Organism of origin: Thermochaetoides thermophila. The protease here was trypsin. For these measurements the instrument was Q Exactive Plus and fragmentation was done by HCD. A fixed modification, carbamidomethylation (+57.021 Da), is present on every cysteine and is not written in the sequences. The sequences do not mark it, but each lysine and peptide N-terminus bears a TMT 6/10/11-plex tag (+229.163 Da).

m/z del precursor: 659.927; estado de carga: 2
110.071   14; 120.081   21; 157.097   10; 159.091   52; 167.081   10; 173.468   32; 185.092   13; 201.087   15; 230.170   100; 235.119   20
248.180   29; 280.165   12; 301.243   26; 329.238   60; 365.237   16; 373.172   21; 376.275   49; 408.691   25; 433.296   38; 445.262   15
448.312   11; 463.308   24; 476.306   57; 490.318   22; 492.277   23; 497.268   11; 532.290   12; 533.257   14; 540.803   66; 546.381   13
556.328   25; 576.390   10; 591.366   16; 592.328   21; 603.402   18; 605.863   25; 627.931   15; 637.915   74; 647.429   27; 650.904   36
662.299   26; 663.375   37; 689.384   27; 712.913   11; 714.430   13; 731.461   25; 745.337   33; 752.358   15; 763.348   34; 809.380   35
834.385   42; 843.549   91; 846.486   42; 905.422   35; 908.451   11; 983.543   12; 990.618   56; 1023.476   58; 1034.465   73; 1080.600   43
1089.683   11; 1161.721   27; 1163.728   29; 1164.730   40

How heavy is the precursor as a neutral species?
1317.839 Da; that is (m/z − 1.00728) times 2.

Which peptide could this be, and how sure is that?
VFPVTLGK, 99%

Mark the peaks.
230.170 is whole tag; 843.549 is y6; 329.238 is b1; 476.306 is b2; 990.618 is y7; 376.275 is y1; 433.296 is y2; 647.429 is y4; 301.243 is a1; 120.081 is F immonium; 365.237 is y5-NH3++; 546.381 is y3; 448.312 is a2
Likely also present: GDMETAAELLPSIPHDQLNK (4+), giving 490.318 is y2; 533.257 is b3; 603.402 is y3; 662.299 is b4; 731.461 is y4; 763.348 is b5; 834.385 is b6; 846.486 is y5; 905.422 is b7; 983.543 is y6; 1034.465 is b8; 1080.600 is y7